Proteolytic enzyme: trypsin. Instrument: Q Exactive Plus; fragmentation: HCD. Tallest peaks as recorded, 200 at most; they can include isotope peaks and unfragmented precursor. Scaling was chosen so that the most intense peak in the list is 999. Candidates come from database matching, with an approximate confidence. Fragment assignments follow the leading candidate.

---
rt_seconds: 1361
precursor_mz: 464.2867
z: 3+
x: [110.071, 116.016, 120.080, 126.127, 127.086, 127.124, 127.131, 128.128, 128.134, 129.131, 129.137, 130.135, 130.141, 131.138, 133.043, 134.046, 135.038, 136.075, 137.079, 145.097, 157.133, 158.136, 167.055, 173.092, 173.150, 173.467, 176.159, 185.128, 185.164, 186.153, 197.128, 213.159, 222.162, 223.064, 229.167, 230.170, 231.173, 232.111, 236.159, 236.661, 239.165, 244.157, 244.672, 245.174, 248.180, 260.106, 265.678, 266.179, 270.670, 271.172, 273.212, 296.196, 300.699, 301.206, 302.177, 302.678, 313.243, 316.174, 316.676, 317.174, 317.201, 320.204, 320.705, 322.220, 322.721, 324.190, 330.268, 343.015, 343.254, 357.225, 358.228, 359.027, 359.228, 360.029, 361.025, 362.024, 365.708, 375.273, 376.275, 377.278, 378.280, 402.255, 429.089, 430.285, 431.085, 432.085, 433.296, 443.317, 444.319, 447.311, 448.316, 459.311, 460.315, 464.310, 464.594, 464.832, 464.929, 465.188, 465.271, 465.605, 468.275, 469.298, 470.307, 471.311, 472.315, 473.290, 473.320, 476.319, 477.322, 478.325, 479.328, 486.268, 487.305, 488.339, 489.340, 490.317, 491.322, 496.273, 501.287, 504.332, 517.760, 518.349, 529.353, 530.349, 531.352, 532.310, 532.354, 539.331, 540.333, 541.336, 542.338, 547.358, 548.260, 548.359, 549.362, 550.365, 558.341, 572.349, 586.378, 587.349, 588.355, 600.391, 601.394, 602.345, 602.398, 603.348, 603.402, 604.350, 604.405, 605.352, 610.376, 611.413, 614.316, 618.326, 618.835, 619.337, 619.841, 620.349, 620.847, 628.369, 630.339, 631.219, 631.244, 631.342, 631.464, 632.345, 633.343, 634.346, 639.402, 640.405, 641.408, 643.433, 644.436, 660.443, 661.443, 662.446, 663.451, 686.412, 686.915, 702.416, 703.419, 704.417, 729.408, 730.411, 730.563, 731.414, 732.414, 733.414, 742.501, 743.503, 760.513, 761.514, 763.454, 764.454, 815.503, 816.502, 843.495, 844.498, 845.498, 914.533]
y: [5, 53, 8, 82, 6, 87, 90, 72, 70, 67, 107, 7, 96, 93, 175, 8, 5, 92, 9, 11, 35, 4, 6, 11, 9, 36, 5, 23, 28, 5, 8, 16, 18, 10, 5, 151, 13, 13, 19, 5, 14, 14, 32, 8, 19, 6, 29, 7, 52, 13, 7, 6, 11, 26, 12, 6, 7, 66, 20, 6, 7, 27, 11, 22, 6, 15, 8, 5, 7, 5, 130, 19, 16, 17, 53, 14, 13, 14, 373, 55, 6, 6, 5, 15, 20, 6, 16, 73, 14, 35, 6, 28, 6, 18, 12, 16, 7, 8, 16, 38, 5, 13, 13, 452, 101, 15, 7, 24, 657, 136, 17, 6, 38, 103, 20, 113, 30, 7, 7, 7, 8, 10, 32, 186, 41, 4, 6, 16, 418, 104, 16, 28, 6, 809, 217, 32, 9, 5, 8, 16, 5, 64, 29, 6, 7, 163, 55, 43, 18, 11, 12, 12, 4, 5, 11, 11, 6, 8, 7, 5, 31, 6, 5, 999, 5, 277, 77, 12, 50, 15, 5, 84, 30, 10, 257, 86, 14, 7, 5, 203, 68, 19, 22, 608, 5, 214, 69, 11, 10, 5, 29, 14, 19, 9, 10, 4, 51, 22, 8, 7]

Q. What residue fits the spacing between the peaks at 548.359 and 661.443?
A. Gap 113.084: leucine or isoleucine (L/I), residue mass 113.084.

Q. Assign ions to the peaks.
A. y1+ 376.275, y2+ 477.322, y2++ 239.165, y3+ 548.359, y4+ 661.443, y5+ 760.513, b1+ 301.206, b2+ 358.228, b3+ 471.311, b4+ 631.342, b5+ 730.411, b6+ 843.495, b7+ 914.533, y2-H2O+ 459.311, y3-H2O+ 530.349, y3-H2O++ 265.678, y4-H2O+ 643.433, y4-H2O++ 322.220, y5-H2O+ 742.501, a1+ 273.212, a3+ 443.317, a4+ 603.348, a5+ 702.416, a6+ 815.503, internal AT-CO 145.097, internal LA-CO 157.133, internal AT 173.092, internal LA 185.128, internal VL-CO 185.164, internal VL 213.159, internal C(+57.02)V-CO 232.111, internal C(+57.02)V 260.106, imm. C(cam) 133.043, tag ion 230.170, reporter 126.127, reporter 127.124, reporter 127.131, reporter 128.128, reporter 128.134, reporter 129.131, reporter 129.137, reporter 130.135, reporter 130.141, reporter 131.138, imm. C(cam) 13C 134.046, internal LA-CO 13C 158.136, tag ion 13C 231.173, y3-H2O++ 13C 266.179, y4-H2O++ 13C 322.721, b2+ 13C 359.228, y1+ 13C 377.278, y1+ 13C2 378.280, a3+ 13C 444.319, y2-H2O+ 13C 460.315, b3+ 13C 472.315, b3+ 13C2 473.320, y2+ 13C 478.325, y2+ 13C2 479.328, y3-H2O+ 13C 531.352, y3-H2O+ 13C2 532.354, y3+ 13C 549.362, y3+ 13C2 550.365, a4+ 13C 604.350, a4+ 13C2 605.352, b4+ 13C 632.345, b4+ 13C2 633.343, b4+ 13C3 634.346, y4-H2O+ 13C 644.436, y4+ 13C 662.446, y4+ 13C2 663.451, a5+ 13C 703.419, a5+ 13C2 704.417, b5+ 13C 731.414, b5+ 13C2 732.414, b5+ 13C3 733.414, y5-H2O+ 13C 743.503, y5+ 13C 761.514, a6+ 13C 816.502, b6+ 13C 844.498, b6+ 13C2 845.498

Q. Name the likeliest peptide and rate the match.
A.
* (+229.16)-AGLC(+57.02)VLATK(+229.16) (almost certain, 99%)